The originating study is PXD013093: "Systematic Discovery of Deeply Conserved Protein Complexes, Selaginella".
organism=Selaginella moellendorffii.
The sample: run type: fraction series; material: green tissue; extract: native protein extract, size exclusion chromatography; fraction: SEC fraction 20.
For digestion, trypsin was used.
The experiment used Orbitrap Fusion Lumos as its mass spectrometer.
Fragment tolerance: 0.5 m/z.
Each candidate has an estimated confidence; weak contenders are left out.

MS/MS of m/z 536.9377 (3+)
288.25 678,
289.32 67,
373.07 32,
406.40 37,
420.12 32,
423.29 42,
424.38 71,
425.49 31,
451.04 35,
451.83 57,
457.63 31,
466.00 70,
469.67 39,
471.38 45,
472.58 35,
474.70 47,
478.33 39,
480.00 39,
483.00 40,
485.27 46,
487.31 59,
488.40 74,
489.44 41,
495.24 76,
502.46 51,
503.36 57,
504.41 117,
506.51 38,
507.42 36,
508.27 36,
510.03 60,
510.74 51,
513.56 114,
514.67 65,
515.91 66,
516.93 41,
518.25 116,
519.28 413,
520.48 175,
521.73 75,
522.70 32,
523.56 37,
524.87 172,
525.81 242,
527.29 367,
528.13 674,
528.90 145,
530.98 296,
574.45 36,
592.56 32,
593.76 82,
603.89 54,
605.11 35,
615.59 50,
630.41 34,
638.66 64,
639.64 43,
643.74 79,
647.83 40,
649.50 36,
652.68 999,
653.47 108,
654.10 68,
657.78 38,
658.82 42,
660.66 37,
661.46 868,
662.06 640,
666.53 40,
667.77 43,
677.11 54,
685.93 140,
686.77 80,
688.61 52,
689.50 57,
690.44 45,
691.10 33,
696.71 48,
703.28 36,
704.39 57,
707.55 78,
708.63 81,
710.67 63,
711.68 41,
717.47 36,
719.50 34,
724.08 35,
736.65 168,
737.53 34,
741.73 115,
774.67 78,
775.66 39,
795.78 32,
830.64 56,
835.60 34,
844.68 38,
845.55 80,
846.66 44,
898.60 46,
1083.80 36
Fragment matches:
  288.25 y2
  661.46 y5
  593.76 y10^2+
  685.93 y12^2+
  736.65 y13^2+
  424.38 b4
  707.55 b7
  835.60 b8
  504.41 b5-NH3
  652.68 b12-H2O^2+
Sequence: HTGQPADKIEEDIR
Estimated probability: 99%
Formula: C67H109N21O25 | Error: +0.6 ppm | Share of listed intensity explained: 31% | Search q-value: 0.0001 | From protein: ATP-dependent Clp protease proteolytic subunit (SELMODRAFT_116719, D8SHA1) | Precursor neutral mass: 1607.791 Da | Order not fixed by the main ion series: G3-Q4, P5-D7, E10-D12, I13-R14